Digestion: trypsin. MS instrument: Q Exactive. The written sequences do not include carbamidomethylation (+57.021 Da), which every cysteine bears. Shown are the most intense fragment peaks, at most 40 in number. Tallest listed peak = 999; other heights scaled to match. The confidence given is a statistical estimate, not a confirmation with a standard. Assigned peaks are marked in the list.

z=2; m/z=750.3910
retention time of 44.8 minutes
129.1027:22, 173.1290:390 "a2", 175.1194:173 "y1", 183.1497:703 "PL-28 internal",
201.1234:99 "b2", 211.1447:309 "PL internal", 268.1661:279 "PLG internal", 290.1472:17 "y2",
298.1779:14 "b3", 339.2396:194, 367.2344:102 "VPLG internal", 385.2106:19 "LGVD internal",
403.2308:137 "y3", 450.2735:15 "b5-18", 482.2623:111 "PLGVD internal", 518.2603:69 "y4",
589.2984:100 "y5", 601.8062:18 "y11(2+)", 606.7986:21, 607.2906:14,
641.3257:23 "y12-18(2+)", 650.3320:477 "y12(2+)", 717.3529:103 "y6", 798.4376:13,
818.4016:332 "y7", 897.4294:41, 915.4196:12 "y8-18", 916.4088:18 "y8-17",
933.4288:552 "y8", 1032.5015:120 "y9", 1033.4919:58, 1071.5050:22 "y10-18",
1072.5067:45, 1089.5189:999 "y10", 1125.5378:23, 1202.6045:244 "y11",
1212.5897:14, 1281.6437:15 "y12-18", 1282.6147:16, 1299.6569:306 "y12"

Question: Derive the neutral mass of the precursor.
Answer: Taking the proton mass 1.00728 off the m/z and then multiplying by 2 gives 1498.767 Da.

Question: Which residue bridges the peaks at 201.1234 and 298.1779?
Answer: Gap 97.0545: proline (P), residue mass 97.0528.

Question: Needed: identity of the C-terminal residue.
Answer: Residue: arginine (R).

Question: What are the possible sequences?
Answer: TVPLGVDTQADLDR (very high, 99%)

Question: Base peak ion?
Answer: The peak at m/z 1089.5189 belongs to y10, i.e. the last 10 residues (GVDTQADLDR), charge 1+.